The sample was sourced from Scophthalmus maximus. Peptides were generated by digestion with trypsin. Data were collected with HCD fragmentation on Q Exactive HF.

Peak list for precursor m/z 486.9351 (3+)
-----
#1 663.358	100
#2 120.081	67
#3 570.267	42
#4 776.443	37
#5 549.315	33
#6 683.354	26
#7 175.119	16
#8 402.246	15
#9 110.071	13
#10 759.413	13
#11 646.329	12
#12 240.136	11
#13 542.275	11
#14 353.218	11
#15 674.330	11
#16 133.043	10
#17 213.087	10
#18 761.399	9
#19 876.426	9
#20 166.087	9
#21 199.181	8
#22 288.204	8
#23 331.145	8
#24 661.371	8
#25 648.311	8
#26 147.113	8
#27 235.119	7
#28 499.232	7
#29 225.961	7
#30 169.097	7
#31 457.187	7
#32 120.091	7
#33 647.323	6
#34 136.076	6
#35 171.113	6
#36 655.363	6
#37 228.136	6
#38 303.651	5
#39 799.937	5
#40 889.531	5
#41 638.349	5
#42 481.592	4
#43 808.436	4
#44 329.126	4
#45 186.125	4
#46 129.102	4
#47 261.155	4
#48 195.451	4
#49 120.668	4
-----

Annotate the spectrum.
120.081  imm(F)
133.043  imm(C(cam))
169.097  internal-PA
171.113  b2
175.119  y1
228.136  internal-LN
240.136  internal-PAA
288.204  y2
329.126  internal-C(cam)PA
331.145  b3
353.218  internal-PAAL
402.246  y3
499.232  b5
542.275  a6
549.315  y4
570.267  b6
646.329  y5-17
655.363  a7
663.358  y5
683.354  b7
759.413  y6-17
776.443  y6
889.531  y7

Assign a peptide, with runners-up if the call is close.
LGC(cam)PAALLNFNIR
Certainty: 99%
Could also be: n/a

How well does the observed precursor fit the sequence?
The error is +1.5 ppm relative to the theoretical m/z of 486.9344.

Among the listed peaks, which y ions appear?
y1, y2, y3, y4, y5, y6 and y7.